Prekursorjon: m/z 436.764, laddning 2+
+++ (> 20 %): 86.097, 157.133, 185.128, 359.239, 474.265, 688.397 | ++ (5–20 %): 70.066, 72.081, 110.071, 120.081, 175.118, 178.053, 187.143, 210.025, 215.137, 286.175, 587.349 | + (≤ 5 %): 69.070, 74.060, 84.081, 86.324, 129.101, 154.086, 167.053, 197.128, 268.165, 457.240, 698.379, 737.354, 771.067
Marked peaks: 74.060 is T immonium, 86.097 is L/I immonium, 157.133 is a2, 175.118 is y1, 185.128 is b2, 187.143 is internal IT-CO, 197.128 is internal IT-H2O, 215.137 is internal IT, 268.165 is b3-H2O, 286.175 is b3, 359.239 is y3, 457.240 is y4-NH3, 474.265 is y4, 587.349 is y5, 688.397 is y6
Proposed sequence: AITLDALR (confidence 99%)
Share of listed intensity explained: 84%
Backbone bonds with an ion: 5 of 7
Protein: Glutamate dehydrogenase (RAM_35035, A0A9R0UC81)
Organism: Amycolatopsis mediterranei
Residues whose order the peaks leave open: A1-I2, A6-L7

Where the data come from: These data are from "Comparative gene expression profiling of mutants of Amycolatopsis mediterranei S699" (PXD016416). The sample comes from Amycolatopsis mediterranei S699. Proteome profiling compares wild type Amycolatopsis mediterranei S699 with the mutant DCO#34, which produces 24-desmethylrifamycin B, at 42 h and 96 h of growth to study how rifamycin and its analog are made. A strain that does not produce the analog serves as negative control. Protein cleavage by trypsin. The mass spectrometer was Q Exactive.